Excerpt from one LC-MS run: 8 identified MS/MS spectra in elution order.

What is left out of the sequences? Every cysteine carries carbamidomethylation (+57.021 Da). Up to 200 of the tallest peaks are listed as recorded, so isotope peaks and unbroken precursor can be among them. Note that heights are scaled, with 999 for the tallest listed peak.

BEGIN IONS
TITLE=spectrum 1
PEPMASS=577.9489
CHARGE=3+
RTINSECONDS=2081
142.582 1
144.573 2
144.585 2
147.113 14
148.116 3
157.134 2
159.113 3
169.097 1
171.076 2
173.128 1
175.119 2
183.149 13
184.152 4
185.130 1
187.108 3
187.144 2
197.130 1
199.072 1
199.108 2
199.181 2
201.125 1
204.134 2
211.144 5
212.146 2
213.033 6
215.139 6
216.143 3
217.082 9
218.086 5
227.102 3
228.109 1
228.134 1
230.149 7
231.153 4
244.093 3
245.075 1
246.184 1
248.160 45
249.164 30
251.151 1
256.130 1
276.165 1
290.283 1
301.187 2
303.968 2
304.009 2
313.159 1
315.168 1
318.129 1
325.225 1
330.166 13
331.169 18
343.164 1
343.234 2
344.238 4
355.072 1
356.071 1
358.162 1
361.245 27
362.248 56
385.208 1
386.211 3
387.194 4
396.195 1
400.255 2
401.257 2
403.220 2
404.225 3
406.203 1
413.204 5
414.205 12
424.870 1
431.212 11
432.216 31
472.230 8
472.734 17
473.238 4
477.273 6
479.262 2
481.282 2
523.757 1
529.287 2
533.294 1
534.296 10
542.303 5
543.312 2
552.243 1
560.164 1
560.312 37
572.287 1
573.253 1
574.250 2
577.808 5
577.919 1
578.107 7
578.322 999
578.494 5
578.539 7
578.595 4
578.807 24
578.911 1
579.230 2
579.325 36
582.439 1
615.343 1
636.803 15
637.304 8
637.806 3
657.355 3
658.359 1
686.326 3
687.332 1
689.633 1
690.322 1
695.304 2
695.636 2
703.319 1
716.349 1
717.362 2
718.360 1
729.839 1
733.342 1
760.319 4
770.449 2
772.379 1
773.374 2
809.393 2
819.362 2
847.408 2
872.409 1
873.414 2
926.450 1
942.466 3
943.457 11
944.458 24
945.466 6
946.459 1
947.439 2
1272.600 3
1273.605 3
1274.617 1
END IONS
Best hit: VSSSVPEVQEQYSHR, fairly high
Error: +1.4 ppm
What each peak is: 159.11 -> a2, 169.10 -> b2-H2O, 175.12 -> y1, 187.11 -> b2, 256.13 -> b3-H2O, 343.16 -> b4-H2O, 523.76 -> y8^2, 636.80 -> y10^2, 637.30 -> y10^2+i, 637.81 -> y10^2+2i, 686.33 -> b7, 687.33 -> b7+i, 690.32 -> y5, 729.84 -> y12^2, 773.37 -> y13^2, 819.36 -> y6, 947.44 -> y7, 1272.60 -> y10, 1273.61 -> y10+i, 1274.62 -> y10+2i

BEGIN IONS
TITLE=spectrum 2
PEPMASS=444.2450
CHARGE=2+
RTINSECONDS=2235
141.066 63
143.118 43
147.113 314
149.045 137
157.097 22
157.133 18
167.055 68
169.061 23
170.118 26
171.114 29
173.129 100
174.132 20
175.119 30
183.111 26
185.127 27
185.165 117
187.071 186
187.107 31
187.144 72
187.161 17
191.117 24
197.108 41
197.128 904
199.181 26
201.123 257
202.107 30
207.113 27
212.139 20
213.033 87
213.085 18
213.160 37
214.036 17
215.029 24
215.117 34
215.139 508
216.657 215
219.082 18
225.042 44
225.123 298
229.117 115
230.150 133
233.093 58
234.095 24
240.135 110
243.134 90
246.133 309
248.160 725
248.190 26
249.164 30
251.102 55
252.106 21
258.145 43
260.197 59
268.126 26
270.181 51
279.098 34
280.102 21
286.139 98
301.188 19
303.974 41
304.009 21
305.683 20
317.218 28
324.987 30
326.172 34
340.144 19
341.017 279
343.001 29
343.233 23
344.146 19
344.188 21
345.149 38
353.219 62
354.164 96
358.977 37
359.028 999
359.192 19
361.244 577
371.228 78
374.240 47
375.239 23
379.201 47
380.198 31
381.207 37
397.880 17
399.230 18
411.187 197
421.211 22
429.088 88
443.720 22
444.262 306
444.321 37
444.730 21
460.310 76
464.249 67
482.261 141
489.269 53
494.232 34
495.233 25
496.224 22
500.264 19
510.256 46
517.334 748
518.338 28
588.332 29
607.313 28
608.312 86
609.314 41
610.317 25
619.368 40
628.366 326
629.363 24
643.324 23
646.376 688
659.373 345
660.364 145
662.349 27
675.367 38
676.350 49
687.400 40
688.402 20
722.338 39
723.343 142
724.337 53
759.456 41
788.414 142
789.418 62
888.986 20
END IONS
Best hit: VEGLDGGLK, fairly high
Error: -0.6 ppm
What each peak is: 147.11 -> y1, 201.12 -> a2, 229.12 -> b2, 258.15 -> a3, 260.20 -> y2, 268.13 -> b3-H2O, 286.14 -> b3, 317.22 -> y3, 374.24 -> y4, 375.24 -> y4+i, 489.27 -> y5, 659.37 -> y7, 788.41 -> y8, 789.42 -> y8+i
Another precursor seems to contribute: YDIDMTK, 2+, precursor 443.20. Ions: 248.16 -> y2, 279.10 -> b2, 379.20 -> y3, 494.23 -> y4, 607.31 -> y5, 722.34 -> y6

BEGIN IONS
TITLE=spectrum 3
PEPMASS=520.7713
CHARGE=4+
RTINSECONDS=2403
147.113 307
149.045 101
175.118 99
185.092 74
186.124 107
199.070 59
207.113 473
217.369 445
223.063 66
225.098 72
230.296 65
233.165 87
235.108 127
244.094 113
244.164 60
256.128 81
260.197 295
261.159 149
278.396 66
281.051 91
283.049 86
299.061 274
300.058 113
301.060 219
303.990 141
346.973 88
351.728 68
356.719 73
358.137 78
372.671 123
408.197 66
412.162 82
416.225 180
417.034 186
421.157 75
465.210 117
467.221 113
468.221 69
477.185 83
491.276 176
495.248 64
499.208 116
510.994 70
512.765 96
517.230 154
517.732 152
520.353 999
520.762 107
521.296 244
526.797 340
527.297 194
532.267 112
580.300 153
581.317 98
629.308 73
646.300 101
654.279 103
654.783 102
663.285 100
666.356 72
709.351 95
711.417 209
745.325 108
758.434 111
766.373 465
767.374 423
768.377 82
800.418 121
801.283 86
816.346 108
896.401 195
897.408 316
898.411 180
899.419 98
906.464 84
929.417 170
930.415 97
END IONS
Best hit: IM[Oxidation]RPDDANVAGNVHGGTVLK, fairly high
Error: +1.4 ppm
What each peak is: 147.11 -> y1, 260.20 -> y2, 372.67 -> b6^2, 408.20 -> GNVH internal, 465.21 -> b8^2, 491.28 -> y10^2, 526.80 -> y11^2, 527.30 -> y11^2+i, 629.31 -> b5, 711.42 -> y7, 929.42 -> b8, 930.42 -> b8+i

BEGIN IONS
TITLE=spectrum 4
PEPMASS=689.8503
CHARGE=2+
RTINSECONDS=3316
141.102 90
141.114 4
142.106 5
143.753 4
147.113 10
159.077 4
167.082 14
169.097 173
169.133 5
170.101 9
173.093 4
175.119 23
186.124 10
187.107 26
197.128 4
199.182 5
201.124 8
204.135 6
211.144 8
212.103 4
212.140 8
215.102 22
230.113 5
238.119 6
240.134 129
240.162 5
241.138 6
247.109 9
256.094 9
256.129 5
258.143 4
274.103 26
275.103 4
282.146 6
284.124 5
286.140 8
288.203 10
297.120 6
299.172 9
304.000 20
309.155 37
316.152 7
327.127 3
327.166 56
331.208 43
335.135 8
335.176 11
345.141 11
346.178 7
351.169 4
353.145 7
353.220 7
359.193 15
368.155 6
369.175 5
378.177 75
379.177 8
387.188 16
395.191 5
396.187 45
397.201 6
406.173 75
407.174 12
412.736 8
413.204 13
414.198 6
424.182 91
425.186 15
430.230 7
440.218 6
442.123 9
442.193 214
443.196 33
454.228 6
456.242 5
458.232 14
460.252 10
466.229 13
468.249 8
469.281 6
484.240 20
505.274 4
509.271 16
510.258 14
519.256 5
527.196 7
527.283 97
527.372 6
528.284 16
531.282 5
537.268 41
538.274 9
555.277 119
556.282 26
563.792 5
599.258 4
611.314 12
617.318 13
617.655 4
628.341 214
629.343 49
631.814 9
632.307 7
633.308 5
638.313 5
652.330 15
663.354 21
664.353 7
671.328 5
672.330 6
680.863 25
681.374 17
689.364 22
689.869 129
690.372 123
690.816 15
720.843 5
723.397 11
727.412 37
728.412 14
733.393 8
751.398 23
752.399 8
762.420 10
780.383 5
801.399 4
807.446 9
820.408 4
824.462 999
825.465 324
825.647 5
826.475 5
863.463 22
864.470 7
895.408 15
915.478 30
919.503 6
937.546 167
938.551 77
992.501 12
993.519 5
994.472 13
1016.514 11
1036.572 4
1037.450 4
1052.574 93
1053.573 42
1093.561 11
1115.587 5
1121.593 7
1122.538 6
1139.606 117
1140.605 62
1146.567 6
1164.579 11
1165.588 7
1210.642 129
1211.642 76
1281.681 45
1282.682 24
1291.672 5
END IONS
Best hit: DVATETVGTGIMGK, fairly high
Error: +3.7 ppm
What each peak is: 147.11 -> y1, 186.12 -> y2-H2O, 187.11 -> a2, 204.14 -> y2, 215.10 -> b2, 258.14 -> a3, 286.14 -> b3, 335.18 -> y3, 359.19 -> a4, 369.18 -> b4-H2O, 387.19 -> b4, 505.27 -> y5, 599.26 -> b6-H2O, 663.35 -> y7, 664.35 -> y7+i, 762.42 -> y8, 863.46 -> y9, 864.47 -> y9+i, 992.50 -> y10, 1093.56 -> y11, 1146.57 -> y12-H2O, 1164.58 -> y12, 1165.59 -> y12+i

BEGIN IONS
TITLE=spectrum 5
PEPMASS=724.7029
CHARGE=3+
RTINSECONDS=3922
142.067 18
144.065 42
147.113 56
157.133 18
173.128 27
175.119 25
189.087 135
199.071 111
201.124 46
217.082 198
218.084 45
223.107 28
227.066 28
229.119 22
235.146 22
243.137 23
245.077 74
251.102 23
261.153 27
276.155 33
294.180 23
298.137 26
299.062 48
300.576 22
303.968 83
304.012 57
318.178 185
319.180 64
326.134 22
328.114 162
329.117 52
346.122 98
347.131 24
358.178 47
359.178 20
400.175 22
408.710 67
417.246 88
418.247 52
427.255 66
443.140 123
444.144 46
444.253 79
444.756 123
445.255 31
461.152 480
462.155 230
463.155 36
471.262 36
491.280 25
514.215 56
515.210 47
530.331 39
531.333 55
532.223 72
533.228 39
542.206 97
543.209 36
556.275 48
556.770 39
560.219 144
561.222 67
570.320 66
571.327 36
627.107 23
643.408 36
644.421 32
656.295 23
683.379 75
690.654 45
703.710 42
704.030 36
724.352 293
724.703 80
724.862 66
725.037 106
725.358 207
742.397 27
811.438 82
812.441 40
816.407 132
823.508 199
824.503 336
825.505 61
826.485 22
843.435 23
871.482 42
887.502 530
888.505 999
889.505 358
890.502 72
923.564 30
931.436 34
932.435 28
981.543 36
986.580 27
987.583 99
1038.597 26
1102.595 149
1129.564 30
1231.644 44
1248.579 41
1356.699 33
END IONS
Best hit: NRDLAIQLGM[Oxidation]LDPAEKDEK, fairly high
Error: -1.1 ppm
What each peak is: 147.11 -> y1, 276.16 -> y2, 358.18 -> a3, 359.18 -> a3+i, 408.71 -> y7^2, 491.28 -> b9^2, 556.28 -> b10-NH3^2, 683.38 -> b6, 724.70 -> precursor^3, 725.04 -> precursor^3+i, 811.44 -> b7, 812.44 -> b7+i, 816.41 -> y7, 931.44 -> y8, 932.44 -> y8+i, 981.54 -> b9, 1248.58 -> y11, 1356.70 -> b12
Another precursor seems to contribute: DTEDVPM[Oxidation]ILVGNK, 2+, precursor 723.86. Ions: 217.08 -> b2, 261.15 -> y2, 318.18 -> y3, 346.12 -> b3, 417.25 -> y4, 461.15 -> b4, 530.33 -> y5, 560.22 -> b5, 887.50 -> y8

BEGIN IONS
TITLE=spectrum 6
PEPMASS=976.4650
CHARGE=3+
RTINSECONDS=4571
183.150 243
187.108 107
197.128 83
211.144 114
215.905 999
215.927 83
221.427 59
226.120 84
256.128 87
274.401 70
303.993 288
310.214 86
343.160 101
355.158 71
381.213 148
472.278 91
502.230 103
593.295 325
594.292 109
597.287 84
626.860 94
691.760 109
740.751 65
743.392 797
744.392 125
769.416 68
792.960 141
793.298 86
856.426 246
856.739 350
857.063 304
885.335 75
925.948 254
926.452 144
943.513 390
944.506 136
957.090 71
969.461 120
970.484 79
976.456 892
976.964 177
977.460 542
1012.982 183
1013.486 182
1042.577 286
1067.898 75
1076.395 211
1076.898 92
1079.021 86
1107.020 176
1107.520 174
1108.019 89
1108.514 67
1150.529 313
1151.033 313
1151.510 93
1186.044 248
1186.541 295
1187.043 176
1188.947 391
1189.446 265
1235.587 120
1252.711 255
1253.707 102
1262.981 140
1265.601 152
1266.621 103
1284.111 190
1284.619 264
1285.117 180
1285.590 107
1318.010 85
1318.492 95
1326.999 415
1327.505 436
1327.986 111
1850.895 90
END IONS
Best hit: VSSSPVASGMSSPSGGSTVSFSHTLPDFSK, fairly high
Error: +2.6 ppm
What each peak is: 187.11 -> b2, 256.13 -> b3-H2O, 343.16 -> b4-H2O, 381.21 -> y3, 593.30 -> y5, 925.95 -> y18^2, 926.45 -> y18^2+i, 969.46 -> y19^2, 976.46 -> precursor^3, 1012.98 -> y20^2, 1013.49 -> y20^2+i, 1107.02 -> y22^2, 1107.52 -> y22^2+i, 1108.02 -> y22^2+2i, 1108.51 -> y22^2+3i, 1150.53 -> y23^2, 1151.03 -> y23^2+i, 1186.04 -> y24^2, 1186.54 -> y24^2+i, 1187.04 -> y24^2+2i, 1235.59 -> y25^2, 1265.60 -> y11, 1284.11 -> y26^2, 1284.62 -> y26^2+i, 1285.12 -> y26^2+2i, 1850.90 -> y18

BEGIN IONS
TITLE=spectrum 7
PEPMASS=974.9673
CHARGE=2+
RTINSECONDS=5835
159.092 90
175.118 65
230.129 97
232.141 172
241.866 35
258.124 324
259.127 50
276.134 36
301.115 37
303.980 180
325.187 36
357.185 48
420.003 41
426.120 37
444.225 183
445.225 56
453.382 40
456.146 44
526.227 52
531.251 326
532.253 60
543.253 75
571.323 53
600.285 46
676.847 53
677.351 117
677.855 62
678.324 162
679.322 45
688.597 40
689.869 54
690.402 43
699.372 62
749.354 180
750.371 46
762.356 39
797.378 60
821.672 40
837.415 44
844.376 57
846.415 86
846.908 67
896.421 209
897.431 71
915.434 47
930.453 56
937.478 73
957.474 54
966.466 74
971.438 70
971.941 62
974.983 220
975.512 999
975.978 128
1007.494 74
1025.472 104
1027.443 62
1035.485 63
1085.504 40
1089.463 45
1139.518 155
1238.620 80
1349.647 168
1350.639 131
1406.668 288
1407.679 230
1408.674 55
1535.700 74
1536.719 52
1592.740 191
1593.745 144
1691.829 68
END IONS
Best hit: WAVGEGPLNEFAFSPDGR, high
Error: +4.4 ppm
What each peak is: 159.09 -> Imm-W, 175.12 -> y1, 230.13 -> a2, 232.14 -> y2, 258.12 -> b2, 259.13 -> b2+i, 325.19 -> PLN internal, 357.19 -> b3, 444.23 -> y4, 445.23 -> y4+i, 531.25 -> y5, 532.25 -> y5+i, 543.25 -> b5, 600.29 -> b6, 678.32 -> y6, 679.32 -> y6+i, 749.35 -> y7, 837.42 -> y16-H2O^2, 846.42 -> y16^2, 896.42 -> y8, 897.43 -> y8+i, 966.47 -> precursor-NH3^2, 1025.47 -> y9, 1035.49 -> b10-H2O, 1139.52 -> y10, 1349.65 -> y12, 1406.67 -> y13, 1407.68 -> y13+i, 1408.67 -> y13+2i, 1535.70 -> y14, 1592.74 -> y15, 1593.75 -> y15+i, 1691.83 -> y16

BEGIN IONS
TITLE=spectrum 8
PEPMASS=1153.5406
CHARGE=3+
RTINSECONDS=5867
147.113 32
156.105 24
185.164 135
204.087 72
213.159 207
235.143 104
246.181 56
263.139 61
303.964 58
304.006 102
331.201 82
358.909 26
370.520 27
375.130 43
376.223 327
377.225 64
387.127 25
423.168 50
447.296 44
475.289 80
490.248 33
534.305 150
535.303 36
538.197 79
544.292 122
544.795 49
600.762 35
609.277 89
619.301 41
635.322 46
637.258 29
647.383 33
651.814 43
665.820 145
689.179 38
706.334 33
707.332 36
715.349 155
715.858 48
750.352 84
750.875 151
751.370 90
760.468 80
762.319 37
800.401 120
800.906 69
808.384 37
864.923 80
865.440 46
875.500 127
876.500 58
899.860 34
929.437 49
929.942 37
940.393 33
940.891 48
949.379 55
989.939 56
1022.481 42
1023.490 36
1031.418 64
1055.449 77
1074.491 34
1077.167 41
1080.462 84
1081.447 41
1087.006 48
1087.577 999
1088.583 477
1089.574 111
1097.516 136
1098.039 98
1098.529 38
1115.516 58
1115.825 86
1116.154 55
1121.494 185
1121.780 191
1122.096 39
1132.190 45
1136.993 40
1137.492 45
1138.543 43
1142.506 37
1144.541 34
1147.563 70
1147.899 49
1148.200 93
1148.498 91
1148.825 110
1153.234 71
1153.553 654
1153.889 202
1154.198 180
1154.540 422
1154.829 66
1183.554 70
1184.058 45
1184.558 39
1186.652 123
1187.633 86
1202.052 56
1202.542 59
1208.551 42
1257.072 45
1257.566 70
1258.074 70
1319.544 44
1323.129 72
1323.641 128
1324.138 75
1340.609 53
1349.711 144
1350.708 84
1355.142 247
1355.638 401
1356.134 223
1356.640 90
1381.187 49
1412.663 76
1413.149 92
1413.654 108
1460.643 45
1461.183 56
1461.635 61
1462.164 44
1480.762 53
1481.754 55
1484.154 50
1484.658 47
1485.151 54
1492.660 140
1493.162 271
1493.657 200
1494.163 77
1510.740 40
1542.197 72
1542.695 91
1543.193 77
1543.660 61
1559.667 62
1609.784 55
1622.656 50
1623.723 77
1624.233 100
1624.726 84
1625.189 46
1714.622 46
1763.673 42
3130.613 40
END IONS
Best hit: LVYVCDPVM[Oxidation]GDQRDGEGAMYVPDDLLPVYR, high
Error: +0.2 ppm
What each peak is: 185.16 -> a2, 213.16 -> b2, 235.14 -> VY-CO internal, 263.14 -> VY internal, 375.13 -> VCD internal, 376.22 -> b3, 377.23 -> b3+i, 423.17 -> YVC internal, 447.30 -> a4, 475.29 -> b4, 534.31 -> y4, 538.20 -> YVCD internal, 544.29 -> y9^2, 544.80 -> y9^2+i, 635.32 -> b5, 647.38 -> y5, 750.35 -> b6, 760.47 -> y6, 875.50 -> y7, 876.50 -> y7+i, 989.94 -> b18^2, 1055.45 -> b19^2, 1087.58 -> y9, 1088.58 -> y9+i, 1097.52 -> y19^2, 1136.99 -> b20^2, 1137.49 -> b20^2+i, 1183.55 -> y21^2, 1184.06 -> y21^2+i, 1184.56 -> y21^2+2i, 1186.65 -> y10, 1257.07 -> y22^2, 1257.57 -> y22^2+i, 1258.07 -> y22^2+2i, 1323.13 -> y24-CH4SO^2, 1323.64 -> y24-CH4SO^2+i, 1324.14 -> y24-CH4SO^2+2i, 1349.71 -> y11, 1350.71 -> y11+i, 1355.14 -> y24^2, 1355.64 -> y24^2+i, 1356.13 -> y24^2+2i, 1356.64 -> y24^2+3i, 1412.66 -> y25^2, 1480.76 -> y12, 1481.75 -> y12+i, 1484.15 -> y26-NH3^2, 1484.66 -> y26-NH3^2+i, 1485.15 -> y26-NH3^2+2i, 1492.66 -> y26^2, 1493.16 -> y26^2+i, 1493.66 -> y26^2+2i, 1494.16 -> y26^2+3i, 1542.20 -> y27^2, 1542.70 -> y27^2+i, 1543.19 -> y27^2+2i, 1623.72 -> y28^2, 1624.23 -> y28^2+i, 1624.73 -> y28^2+2i

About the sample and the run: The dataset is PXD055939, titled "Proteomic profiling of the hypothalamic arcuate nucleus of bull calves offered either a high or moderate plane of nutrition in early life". The sample analysed here came from Bos taurus. The study asks how a high versus moderate plane of nutrition from 2 to 12 weeks of age affects the proteome of the hypothalamic arcuate nucleus in dairy bull calves, in the context of earlier reproductive development. Arcuate nucleus tissue was collected at 12 weeks of age from calves in both diet groups and analysed by label-free proteomics, alongside miRNA and mRNA sequencing. Peptides were generated by digestion with trypsin. MS/MS on Q Exactive HF, fragmentation by HCD.